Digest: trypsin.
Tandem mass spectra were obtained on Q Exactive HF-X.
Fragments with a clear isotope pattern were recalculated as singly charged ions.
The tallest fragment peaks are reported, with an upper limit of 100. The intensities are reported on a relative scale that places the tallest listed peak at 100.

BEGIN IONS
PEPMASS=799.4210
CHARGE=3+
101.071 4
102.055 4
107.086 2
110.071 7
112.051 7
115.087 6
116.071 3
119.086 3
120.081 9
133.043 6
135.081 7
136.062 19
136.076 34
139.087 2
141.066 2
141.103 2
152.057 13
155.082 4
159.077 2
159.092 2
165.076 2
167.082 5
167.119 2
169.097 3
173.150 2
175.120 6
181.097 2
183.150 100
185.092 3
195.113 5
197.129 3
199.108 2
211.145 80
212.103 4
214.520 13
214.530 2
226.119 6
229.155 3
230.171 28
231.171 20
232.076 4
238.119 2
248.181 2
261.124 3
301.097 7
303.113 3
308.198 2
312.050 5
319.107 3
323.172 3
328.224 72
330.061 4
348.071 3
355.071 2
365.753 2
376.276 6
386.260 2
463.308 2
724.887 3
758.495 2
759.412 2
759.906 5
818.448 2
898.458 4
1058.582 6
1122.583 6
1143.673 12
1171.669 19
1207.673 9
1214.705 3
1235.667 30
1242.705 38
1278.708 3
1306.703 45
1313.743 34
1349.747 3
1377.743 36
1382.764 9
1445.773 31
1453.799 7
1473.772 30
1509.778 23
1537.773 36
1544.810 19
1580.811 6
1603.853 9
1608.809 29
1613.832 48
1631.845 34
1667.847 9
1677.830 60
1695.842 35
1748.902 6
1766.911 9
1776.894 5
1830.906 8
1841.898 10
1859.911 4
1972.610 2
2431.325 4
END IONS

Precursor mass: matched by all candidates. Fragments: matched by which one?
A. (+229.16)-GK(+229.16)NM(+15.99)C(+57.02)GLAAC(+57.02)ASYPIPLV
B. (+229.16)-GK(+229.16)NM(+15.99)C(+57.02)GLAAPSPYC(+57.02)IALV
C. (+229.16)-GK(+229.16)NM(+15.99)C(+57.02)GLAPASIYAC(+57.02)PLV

A, peptide (+229.16)-GK(+229.16)NM(+15.99)C(+57.02)GLAAC(+57.02)ASYPIPLV. Counting the matched b and y ions gives 10 for A, 6 for B and 6 for C.

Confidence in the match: 99%
Assigned peaks: y2 at 231.171, y3 at 328.224, b3 at 758.495, b6 at 1122.583, b7 at 1235.667, b8 at 1306.703, b9 at 1377.743, b10 at 1537.773, b11 at 1608.809, b12 at 1695.842, b6-CH4SO at 1058.582, b7-CH4SO at 1171.669, b8-CH4SO at 1242.705, b9-CH4SO at 1313.743, b10-CH4SO at 1473.772, b11-CH4SO at 1544.810, b12-CH4SO at 1631.845, b12-H2O at 1677.830, a7 at 1207.673, a8 at 1278.708, a9 at 1349.747, a10 at 1509.778, a11 at 1580.811, a12 at 1667.847, int C(+57.02)AS-H2O at 301.097, int AAC(+57.02) at 303.113, int PIP at 308.198, int C(+57.02)AS at 319.107, imm(C(cam)) at 133.043, imm(Y) at 136.076, cleaved tag at 230.171